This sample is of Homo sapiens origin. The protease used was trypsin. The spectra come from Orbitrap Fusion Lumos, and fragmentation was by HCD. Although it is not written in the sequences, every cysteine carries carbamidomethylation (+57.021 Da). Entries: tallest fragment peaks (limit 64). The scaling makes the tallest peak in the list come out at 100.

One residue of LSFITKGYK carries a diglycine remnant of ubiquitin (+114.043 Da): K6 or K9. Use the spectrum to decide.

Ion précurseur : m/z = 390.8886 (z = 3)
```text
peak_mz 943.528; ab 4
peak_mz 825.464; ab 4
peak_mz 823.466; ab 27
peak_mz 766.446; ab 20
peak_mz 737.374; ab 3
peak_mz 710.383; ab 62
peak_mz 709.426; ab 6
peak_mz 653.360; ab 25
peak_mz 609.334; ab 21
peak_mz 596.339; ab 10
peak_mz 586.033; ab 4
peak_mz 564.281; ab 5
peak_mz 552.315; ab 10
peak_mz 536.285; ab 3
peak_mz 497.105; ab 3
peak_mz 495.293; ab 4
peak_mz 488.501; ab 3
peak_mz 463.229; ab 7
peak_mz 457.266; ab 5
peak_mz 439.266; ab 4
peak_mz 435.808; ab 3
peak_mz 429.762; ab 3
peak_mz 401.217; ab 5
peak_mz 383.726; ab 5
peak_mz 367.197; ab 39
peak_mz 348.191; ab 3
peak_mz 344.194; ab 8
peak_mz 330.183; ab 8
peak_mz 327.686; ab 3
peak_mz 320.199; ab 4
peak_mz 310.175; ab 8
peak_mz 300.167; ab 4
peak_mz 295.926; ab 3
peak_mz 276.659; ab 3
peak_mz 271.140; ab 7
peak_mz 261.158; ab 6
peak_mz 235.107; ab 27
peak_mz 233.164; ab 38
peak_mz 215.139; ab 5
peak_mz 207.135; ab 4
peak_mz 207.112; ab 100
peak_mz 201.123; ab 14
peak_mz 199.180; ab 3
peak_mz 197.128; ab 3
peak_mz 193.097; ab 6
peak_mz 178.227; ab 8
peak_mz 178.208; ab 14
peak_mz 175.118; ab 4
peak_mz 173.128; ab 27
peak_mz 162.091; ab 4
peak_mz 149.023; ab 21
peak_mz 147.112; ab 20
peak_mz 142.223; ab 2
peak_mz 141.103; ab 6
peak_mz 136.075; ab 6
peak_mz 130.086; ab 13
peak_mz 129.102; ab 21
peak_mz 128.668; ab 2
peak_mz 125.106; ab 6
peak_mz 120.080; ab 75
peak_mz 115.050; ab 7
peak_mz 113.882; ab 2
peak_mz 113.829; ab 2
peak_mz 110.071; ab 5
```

y1 at 147.112, y2 at 310.175 and y3 at 367.197 will fit K6 but will not fit K9. The site is K6: LSFITK(gg)GYK.

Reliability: firm
Peaks accounted for:
147.11: y1 +K
310.18: y2 +Y
367.20: y3 +G
609.33: y4 +K(gg)
710.38: y5 +T
823.47: y6 +I
201.12: b2 +LS
348.19: b3 +F
129.10: y1-18
130.09: y1-17
330.18: b3-18
173.13: a2
320.20: a3
197.13: internal-IT-18
207.11: internal-SF-28
215.14: internal-IT
233.16: internal-FI-28
235.11: internal-SF
261.16: internal-FI
300.17: internal-K(gg)G
344.19: internal-TK(gg)
463.23: internal-K(gg)GY
120.08: F immonium
136.08: Y immonium